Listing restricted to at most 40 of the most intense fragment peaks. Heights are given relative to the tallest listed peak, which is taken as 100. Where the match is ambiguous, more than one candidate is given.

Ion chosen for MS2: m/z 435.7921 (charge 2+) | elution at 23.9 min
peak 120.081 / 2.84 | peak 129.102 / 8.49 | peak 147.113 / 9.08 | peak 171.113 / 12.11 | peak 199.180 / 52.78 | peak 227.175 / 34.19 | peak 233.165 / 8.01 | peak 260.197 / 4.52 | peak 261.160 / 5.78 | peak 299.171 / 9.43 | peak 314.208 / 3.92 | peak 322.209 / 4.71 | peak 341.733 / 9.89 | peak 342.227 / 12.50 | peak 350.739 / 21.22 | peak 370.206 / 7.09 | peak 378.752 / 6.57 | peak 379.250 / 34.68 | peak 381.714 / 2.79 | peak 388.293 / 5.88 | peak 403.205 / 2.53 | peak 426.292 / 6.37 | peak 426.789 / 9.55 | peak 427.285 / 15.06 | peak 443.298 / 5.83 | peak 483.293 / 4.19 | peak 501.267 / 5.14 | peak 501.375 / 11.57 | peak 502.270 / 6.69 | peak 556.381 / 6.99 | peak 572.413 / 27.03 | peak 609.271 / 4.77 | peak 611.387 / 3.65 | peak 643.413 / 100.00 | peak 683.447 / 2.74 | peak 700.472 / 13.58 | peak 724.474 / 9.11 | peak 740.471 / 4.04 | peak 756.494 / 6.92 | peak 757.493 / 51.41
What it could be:
  IGQALKLK (99%)
Elemental formula: C40H75N11O10
Calculated mass: 869.5698 Da
Error: -0.2 ppm
Explained intensity: 47%
Cleavages seen: 7 of 7
Residues whose order the peaks leave open: none
Fragment annotation: y1+ = 147.113; y2+ = 260.197; y3+ = 388.293; y4+ = 501.375; y5+ = 572.413; y6+ = 700.472; y6++ = 350.739; y7+ = 757.493; y7++ = 379.250; b2+ = 171.113; b3+ = 299.171; b4+ = 370.206; b5+ = 483.293; b6+ = 611.387; b7+ = 724.474; y1-H2O+ = 129.102; y6-NH3+ = 683.447; y6-NH3++ = 342.227; y7-NH3+ = 740.471; precursor-H2O++ = 426.789
Probably co-isolated: IISLAKPK (2+), giving b2+ = 227.175; b3+ = 314.208; y4+ = 443.298; y5+ = 556.381; y6+ = 643.413; y7+ = 756.494

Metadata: Tandem mass spectra were obtained by HCD. The sample consists of synthetic peptides.